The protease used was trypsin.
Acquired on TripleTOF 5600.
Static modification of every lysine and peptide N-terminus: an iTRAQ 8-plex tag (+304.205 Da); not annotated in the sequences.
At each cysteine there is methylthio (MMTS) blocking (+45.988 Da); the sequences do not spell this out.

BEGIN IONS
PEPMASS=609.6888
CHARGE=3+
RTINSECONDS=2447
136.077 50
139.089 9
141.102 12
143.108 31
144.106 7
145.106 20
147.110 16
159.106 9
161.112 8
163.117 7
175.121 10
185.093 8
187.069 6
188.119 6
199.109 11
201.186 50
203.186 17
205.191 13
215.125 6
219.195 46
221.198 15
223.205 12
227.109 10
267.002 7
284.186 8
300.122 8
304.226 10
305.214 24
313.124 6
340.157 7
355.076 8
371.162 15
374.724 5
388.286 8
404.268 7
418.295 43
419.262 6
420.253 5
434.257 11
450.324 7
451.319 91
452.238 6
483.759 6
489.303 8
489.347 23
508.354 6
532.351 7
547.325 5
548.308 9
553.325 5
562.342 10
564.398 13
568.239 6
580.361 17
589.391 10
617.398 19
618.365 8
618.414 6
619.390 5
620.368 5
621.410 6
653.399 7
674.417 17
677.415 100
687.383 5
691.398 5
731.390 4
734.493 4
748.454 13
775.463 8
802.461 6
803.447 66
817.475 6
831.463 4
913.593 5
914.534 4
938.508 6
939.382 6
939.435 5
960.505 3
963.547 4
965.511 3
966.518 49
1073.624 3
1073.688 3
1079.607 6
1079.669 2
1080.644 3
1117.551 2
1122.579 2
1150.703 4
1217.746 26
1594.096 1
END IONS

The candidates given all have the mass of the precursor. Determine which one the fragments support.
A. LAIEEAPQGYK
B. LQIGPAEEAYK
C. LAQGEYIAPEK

Selected: C, LAQGEYIAPEK.

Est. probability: 99%
Fragment assignments: 677.415 -> y3, 451.319 -> y1, 803.447 -> b5, 136.077 -> imm(Y), 966.518 -> b6, 418.295 -> b1, 305.214 -> intact tag, 617.398 -> b3, 674.417 -> b4, 580.361 -> y2, 748.454 -> y4, 589.391 -> a3, 562.342 -> y2-H2O, 775.463 -> a5, 1079.607 -> b7, 374.724 -> y4^2+